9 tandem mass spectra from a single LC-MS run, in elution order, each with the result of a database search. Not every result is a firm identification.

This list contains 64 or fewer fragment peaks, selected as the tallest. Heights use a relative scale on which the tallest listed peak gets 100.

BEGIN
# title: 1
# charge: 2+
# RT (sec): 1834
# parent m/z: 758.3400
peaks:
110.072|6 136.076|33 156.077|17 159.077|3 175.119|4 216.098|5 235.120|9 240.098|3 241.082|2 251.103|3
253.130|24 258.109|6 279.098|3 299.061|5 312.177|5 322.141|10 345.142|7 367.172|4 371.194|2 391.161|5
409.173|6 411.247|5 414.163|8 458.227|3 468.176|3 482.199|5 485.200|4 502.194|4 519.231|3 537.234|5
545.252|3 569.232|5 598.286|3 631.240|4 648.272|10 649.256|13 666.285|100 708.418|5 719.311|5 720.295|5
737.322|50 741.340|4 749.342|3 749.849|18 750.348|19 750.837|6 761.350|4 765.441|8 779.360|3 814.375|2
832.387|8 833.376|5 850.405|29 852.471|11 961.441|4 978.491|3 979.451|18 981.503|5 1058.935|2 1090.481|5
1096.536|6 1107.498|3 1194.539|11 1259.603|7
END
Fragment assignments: 156.077 -> y1 +H; 253.130 -> y2 +P; 367.172 -> y3 +N; 482.199 -> y4 +D; 569.232 -> y5 +S; 737.322 -> y7 +AP; 979.451 -> y9 +EL; 1107.498 -> y10 +Q; 1194.539 -> y11 +S; 159.077 -> b2 +TG; 322.141 -> b3 +Y; 409.173 -> b4 +S; 537.234 -> b5 +Q; 779.360 -> b7 +EL; 850.405 -> b8 +A; 235.120 -> y2-H2O; 719.311 -> y7-H2O; 720.295 -> y7-NH3; 961.441 -> y9-H2O; 1090.481 -> y10-NH3; 545.252 -> y10-H2O 2+; 391.161 -> b4-H2O; 648.272 -> b6-H2O; 649.256 -> b6-NH3; 761.350 -> b7-H2O; 832.387 -> b8-H2O; 833.376 -> b8-NH3; 749.342 -> precursor-H2O 2+; 216.098 -> SQ internal; 240.098 -> QE-H2O internal; 251.103 -> YS internal; 258.109 -> QE internal; 345.142 -> SQE internal; 371.194 -> QEL internal; 414.163 -> PSDN internal; 458.227 -> SQEL internal; 110.072 -> H immonium; 136.076 -> Y immonium
First choice: TGYSQELAPSDNPH
Match probability: 99%
Competing matches: none in contention
Taxon: Homo sapiens
Residues whose order the peaks leave open: T1-G2, E6-L7

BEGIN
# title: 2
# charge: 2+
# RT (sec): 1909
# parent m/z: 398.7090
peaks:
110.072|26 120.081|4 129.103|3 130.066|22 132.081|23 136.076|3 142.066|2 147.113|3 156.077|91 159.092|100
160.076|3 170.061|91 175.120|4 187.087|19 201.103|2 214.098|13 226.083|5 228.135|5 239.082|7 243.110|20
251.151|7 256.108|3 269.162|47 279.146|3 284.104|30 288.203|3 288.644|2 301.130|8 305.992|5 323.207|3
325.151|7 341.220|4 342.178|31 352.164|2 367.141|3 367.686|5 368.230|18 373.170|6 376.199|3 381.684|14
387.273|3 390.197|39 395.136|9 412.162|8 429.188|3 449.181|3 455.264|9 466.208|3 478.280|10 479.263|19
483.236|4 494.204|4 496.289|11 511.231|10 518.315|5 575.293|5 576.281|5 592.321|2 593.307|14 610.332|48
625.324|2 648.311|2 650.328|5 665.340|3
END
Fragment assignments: 156.077 -> y1 +H; 269.162 -> y2 +L; 368.230 -> y3 +V; 496.289 -> y4 +Q; 610.332 -> y5 +N; 301.130 -> b2 +WN; 429.188 -> b3 +Q; 251.151 -> y2-H2O; 478.280 -> y4-H2O; 479.263 -> y4-NH3; 593.307 -> y5-NH3; 284.104 -> b2-NH3; 412.162 -> b3-NH3; 511.231 -> b4-NH3; 390.197 -> precursor-NH3 2+; 228.135 -> QV internal; 243.110 -> NQ internal; 341.220 -> QVL internal; 342.178 -> NQV internal; 455.264 -> NQVL internal; 110.072 -> H immonium; 159.092 -> W immonium
First choice: WNQVLH
Match probability: 99%
Competing matches: none in contention
Taxon: Homo sapiens
Residues whose order the peaks leave open: none

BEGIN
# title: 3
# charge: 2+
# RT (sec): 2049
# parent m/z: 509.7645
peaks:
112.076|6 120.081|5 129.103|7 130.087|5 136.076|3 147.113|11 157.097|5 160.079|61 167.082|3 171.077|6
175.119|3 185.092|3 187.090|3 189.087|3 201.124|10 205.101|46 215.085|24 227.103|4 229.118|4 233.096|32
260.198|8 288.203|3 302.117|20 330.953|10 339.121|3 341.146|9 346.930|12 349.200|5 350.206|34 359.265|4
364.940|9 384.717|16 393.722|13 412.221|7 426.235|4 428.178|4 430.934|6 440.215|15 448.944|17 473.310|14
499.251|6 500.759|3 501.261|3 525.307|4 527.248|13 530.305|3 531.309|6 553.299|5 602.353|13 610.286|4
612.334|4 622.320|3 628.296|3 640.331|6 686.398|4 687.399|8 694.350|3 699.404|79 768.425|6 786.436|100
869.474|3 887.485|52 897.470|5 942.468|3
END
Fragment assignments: 147.113 -> y1 +K; 260.198 -> y2 +L; 359.265 -> y3 +V; 473.310 -> y4 +N; 602.353 -> y5 +E; 699.404 -> y6 +P; 350.206 -> y6 2+; 786.436 -> y7 +S; 393.722 -> y7 2+; 887.485 -> y8 +T; 233.096 -> b2 +MT; 129.103 -> y1-H2O; 130.087 -> y1-NH3; 768.425 -> y7-H2O; 384.717 -> y7-H2O 2+; 869.474 -> y8-H2O; 215.085 -> b2-H2O; 302.117 -> b3-H2O; 205.101 -> a2; 500.759 -> precursor-H2O 2+; 157.097 -> SP-CO internal; 167.082 -> SP-H2O internal; 171.077 -> TS-H2O internal; 185.092 -> SP internal; 189.087 -> TS internal; 227.103 -> PE internal; 341.146 -> PEN internal; 428.178 -> SPEN internal; 440.215 -> PENV internal; 553.299 -> PENVL internal; 501.261 -> precursor-H2O 2+ M+1
First choice: MTSPENVLK
Match probability: 99%
Competing matches: none in contention
Taxon: Homo sapiens
Residues whose order the peaks leave open: none

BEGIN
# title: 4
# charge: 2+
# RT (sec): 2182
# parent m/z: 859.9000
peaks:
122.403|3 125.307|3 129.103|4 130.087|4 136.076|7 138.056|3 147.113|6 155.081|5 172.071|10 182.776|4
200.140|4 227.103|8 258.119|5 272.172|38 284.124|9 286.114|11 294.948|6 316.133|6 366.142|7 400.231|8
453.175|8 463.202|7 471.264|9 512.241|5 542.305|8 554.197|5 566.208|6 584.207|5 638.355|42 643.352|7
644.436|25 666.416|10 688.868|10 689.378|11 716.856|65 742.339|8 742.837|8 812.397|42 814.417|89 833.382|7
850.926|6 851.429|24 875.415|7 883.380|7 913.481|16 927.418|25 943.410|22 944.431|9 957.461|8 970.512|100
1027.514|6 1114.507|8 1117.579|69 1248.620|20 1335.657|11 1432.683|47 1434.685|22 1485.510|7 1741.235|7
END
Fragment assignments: 272.172 -> y2 +PR; 400.231 -> y3 +Q; 471.264 -> y4 +A; 542.305 -> y5 +A; 643.352 -> y6 +T; 814.417 -> y8 +GN; 913.481 -> y9 +V; 970.512 -> y10 +G; 1117.579 -> y11 +F; 1248.620 -> y12 +M; 1335.657 -> y13 +S; 1432.683 -> y14 +P; 716.856 -> y14 2+; 172.071 -> b2 +NG; 286.114 -> b3 +N; 366.142 -> b4-NH3; 453.175 -> b5-NH3; 584.207 -> b6-NH3; 943.410 -> b10-H2O; 258.119 -> a3; 316.133 -> PSM internal; 463.202 -> PSMF internal
First choice: NGNPSMFGVGNTAAQPR picked at isotope +1
Match probability: 50%
Competing matches: NGN(+0.98)PSMFGVGNTAAQPR - 25%; N(+0.98)GNPSMFGVGNTAAQPR - 10%
Taxon: Homo sapiens

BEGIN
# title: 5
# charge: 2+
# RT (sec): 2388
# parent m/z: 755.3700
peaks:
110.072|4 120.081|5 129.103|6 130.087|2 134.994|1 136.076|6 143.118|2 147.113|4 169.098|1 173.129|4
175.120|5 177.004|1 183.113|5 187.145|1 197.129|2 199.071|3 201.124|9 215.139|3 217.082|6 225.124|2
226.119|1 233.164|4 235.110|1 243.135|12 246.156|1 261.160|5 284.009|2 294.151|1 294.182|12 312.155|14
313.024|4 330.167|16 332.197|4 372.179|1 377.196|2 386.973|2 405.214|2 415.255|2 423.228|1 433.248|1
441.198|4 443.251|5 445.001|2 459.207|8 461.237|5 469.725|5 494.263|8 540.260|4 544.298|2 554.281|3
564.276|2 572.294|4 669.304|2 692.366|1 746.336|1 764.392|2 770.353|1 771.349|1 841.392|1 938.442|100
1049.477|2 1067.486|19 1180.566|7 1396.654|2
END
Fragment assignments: 175.120 -> y1 +R; 246.156 -> y2 +A; 377.196 -> y3 +M; 540.260 -> y4 +Y; 669.304 -> y5 +E; 770.353 -> y6 +T; 841.392 -> y7 +A; 938.442 -> y8 +P; 469.725 -> y8 2+; 1067.486 -> y9 +E; 1180.566 -> y10 +L; 1396.654 -> y12 +SE; 201.124 -> b2 +LS; 330.167 -> b3 +E; 443.251 -> b4 +L; 572.294 -> b5 +E; 1049.477 -> y9-H2O; 183.113 -> b2-H2O; 312.155 -> b3-H2O; 554.281 -> b5-H2O; 173.129 -> a2; 415.255 -> a4; 544.298 -> a5; 169.098 -> PA internal; 199.071 -> SE-H2O internal; 215.139 -> EL-CO internal; 217.082 -> SE internal; 225.124 -> EL-H2O internal; 243.135 -> EL internal; 372.179 -> ELE internal; 459.207 -> SELE internal; 136.076 -> Y immonium
First choice: LSELEPATEYMAR
Match probability: 99%
Competing matches: none in contention
Taxon: Homo sapiens
Residues whose order the peaks leave open: none

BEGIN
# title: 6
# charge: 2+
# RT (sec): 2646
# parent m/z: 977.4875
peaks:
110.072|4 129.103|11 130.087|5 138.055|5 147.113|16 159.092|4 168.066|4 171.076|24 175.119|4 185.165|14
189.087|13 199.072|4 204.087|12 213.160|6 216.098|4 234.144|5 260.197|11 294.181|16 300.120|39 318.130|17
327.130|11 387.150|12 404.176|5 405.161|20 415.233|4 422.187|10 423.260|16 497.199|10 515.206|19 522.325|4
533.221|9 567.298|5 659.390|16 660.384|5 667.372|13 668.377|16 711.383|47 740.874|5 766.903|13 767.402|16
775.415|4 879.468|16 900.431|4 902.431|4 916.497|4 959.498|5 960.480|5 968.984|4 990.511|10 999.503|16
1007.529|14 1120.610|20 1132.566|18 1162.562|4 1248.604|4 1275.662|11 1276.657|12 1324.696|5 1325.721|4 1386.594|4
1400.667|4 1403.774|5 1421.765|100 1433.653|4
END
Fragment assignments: 147.113 -> y1 +K; 260.197 -> y2 +L; 423.260 -> y3 +Y; 522.325 -> y4 +V; 659.390 -> y5 +H; 879.468 -> y7 +GY; 1007.529 -> y8 +Q; 1120.610 -> y9 +I; 1324.696 -> y11 +GF; 1421.765 -> y12 +P; 711.383 -> y12 2+; 775.415 -> y13 2+ +Q; 189.087 -> b2 +ST; 318.130 -> b3 +E; 405.161 -> b4 +S; 533.221 -> b5 +Q; 129.103 -> y1-H2O; 130.087 -> y1-NH3; 990.511 -> y8-NH3; 766.903 -> y13-NH3 2+; 171.076 -> b2-H2O; 300.120 -> b3-H2O; 387.150 -> b4-H2O; 515.206 -> b5-H2O; 968.984 -> precursor-NH3 2+; 216.098 -> SQ internal; 415.233 -> PGFI internal; 110.072 -> H immonium; 767.402 -> y13-NH3 2+ M+1
First choice: STESQPGFIQGYHVYLK
Match probability: 99%
Competing matches: none in contention
Taxon: Homo sapiens
Residues whose order the peaks leave open: S1-T2, G7-F8, G11-Y12

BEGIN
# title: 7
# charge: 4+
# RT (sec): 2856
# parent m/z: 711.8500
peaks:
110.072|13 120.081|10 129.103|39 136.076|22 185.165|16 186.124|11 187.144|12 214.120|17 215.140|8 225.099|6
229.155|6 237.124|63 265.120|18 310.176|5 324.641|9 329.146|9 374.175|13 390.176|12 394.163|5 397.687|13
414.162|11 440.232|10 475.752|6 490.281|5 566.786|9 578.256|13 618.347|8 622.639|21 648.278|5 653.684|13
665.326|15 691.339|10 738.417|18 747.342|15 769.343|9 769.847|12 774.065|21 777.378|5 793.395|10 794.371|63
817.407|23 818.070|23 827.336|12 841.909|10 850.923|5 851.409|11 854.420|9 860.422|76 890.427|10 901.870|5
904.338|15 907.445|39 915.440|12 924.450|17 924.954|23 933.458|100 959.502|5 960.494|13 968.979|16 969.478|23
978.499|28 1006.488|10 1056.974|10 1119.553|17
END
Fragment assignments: 390.176 -> y3 +HSF; 578.256 -> y5 +TS; 691.339 -> y6 +L; 1006.488 -> y9 +VDT; 1119.553 -> y10 +L; 933.458 -> y17 2+; 622.639 -> y17 3+; 665.326 -> b6; 794.371 -> b7 +E; 397.687 -> b7 2+; 907.445 -> b8 +L; 978.499 -> b9 +A; 968.979 -> b18 2+; 924.450 -> y17-H2O 2+; 924.954 -> y17-NH3 2+; 890.427 -> b8-NH3; 960.494 -> b9-H2O; 187.144 -> TL-CO internal; 215.140 -> TL internal; 225.099 -> SH internal; 414.162 -> PSDN internal; 648.278 -> PSDNPH internal; 110.072 -> H immonium; 120.081 -> F immonium; 136.076 -> Y immonium; 969.478 -> b18 2+ M+1
First choice: KTGYSQELAPSDNPHVLVDTLTSHSF picked at isotope +1
Match probability: 90%
Competing matches: none in contention
Taxon: Homo sapiens
Residues whose order the peaks leave open: K1-Q6, P10-V16, D19-T20, T22-S23, H24-F26

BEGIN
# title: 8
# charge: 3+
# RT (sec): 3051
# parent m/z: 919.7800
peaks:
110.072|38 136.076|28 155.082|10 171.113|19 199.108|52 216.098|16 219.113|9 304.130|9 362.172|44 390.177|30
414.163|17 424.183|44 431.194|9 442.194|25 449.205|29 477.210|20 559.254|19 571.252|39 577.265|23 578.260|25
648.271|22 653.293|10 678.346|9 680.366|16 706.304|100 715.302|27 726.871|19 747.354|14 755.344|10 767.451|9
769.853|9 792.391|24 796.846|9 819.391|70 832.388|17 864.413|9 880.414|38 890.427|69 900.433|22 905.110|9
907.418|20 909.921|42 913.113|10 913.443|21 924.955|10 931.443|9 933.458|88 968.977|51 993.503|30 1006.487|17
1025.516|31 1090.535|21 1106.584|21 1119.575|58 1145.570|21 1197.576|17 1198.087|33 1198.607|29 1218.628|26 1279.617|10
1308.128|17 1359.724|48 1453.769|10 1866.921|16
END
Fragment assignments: 390.177 -> y3 +HSF; 477.210 -> y4 +S; 578.260 -> y5 +T; 792.391 -> y7 +TL; 907.418 -> y8 +D; 1006.487 -> y9 +V; 1119.575 -> y10 +L; 1218.628 -> y11 +V; 678.346 -> y12 2+ +H; 726.871 -> y13 2+ +P; 933.458 -> y17 2+; 968.977 -> y18 2+ +A; 1025.516 -> y19 2+ +L; 1197.576 -> y22 2+ +SQE; 1090.535 -> b20 2+; 924.955 -> y17-NH3 2+; 1145.570 -> y21-NH3 2+; 414.163 -> PSDN internal; 648.271 -> PSDNPH internal; 110.072 -> H immonium; 136.076 -> Y immonium; 1198.087 -> y22 2+ M+1
First choice: (+42.01)-TGYSQELAPSDNPHVLVDTLTSHSF
Match probability: 90%
Competing matches: none in contention
Taxon: Homo sapiens
Residues whose order the peaks leave open: T1-Y3, S4-E6, P9-N12, T19-L20, H23-F25

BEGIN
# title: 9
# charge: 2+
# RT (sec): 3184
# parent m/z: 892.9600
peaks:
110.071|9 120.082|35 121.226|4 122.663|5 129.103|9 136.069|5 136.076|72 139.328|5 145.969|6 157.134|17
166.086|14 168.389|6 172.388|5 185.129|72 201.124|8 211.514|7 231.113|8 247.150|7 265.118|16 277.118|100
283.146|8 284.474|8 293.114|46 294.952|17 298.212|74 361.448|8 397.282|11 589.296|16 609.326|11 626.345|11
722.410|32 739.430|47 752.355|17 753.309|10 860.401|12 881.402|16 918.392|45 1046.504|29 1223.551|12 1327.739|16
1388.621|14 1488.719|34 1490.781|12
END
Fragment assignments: 166.086 -> y1 +F; 918.392 -> y7; 1388.621 -> y11; 185.129 -> b2 +AL; 298.212 -> b3 +I; 397.282 -> b4 +V; 626.345 -> b6 +DN; 739.430 -> b7 +L; 1327.739 -> b12; 1490.781 -> b13 +Y; 277.118 -> y2-H2O; 609.326 -> b6-NH3; 722.410 -> b7-NH3; 157.134 -> a2; 265.118 -> YE-CO internal; 293.114 -> YE internal; 753.309 -> PESFYE internal; 120.082 -> F immonium; 136.076 -> Y immonium
First choice: ALIVDNLKPESFYEF
Match probability: 99%
Competing matches: none in contention
Taxon: Homo sapiens
Residues whose order the peaks leave open: A1-L2, D5-N6, P9-F12

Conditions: The origin of the sample is Homo sapiens. Ions fragmented via HCD.